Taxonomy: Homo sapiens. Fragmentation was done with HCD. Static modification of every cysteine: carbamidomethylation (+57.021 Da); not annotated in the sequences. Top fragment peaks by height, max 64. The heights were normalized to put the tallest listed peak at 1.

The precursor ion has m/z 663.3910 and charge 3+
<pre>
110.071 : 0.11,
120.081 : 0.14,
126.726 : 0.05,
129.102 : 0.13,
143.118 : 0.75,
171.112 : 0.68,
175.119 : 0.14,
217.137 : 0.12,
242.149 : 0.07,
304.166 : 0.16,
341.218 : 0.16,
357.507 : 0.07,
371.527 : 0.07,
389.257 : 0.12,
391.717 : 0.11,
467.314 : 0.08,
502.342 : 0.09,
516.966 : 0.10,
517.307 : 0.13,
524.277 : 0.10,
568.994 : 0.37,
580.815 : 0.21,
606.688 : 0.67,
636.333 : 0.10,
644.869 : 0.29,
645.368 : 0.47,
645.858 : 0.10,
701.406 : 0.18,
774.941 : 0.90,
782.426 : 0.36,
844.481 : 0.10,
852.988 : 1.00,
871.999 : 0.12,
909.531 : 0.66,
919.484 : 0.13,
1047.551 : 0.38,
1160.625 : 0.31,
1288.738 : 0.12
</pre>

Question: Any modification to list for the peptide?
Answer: No reportable modification.

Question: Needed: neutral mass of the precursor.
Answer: 1987.151 Da, obtained as 3 × (m/z − 1.00728).

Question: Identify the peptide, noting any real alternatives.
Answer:
1. AVIGVFLKLGAHHQTLQR: confident

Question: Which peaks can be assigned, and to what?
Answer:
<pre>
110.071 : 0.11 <immonium H>,
120.081 : 0.14 <immonium F>,
126.726 : 0.05 <unassigned>,
129.102 : 0.13 <unassigned>,
143.118 : 0.75 <a2>,
171.112 : 0.68 <b2>,
175.119 : 0.14 <y1>,
217.137 : 0.12 <unassigned>,
242.149 : 0.07 <internal-LQ>,
304.166 : 0.16 <internal-GVF>,
341.218 : 0.16 <b4>,
357.507 : 0.07 <unassigned>,
371.527 : 0.07 <unassigned>,
389.257 : 0.12 <internal-FLK>,
391.717 : 0.11 <y6^2>,
467.314 : 0.08 <unassigned>,
502.342 : 0.09 <internal-FLKL>,
516.966 : 0.10 <unassigned>,
517.307 : 0.13 <y4>,
524.277 : 0.10 <y9^2>,
568.994 : 0.37 <y15^3>,
580.815 : 0.21 <y10^2>,
606.688 : 0.67 <y16^3>,
636.333 : 0.10 <unassigned>,
644.869 : 0.29 <y11^2>,
645.368 : 0.47 <y5>,
645.858 : 0.10 <unassigned>,
701.406 : 0.18 <y12^2>,
774.941 : 0.90 <y13^2>,
782.426 : 0.36 <y6>,
844.481 : 0.10 <y15-17^2>,
852.988 : 1.00 <y15^2>,
871.999 : 0.12 <unassigned>,
909.531 : 0.66 <y16^2>,
919.484 : 0.13 <y7>,
1047.551 : 0.38 <y9>,
1160.625 : 0.31 <y10>,
1288.738 : 0.12 <y11>
</pre>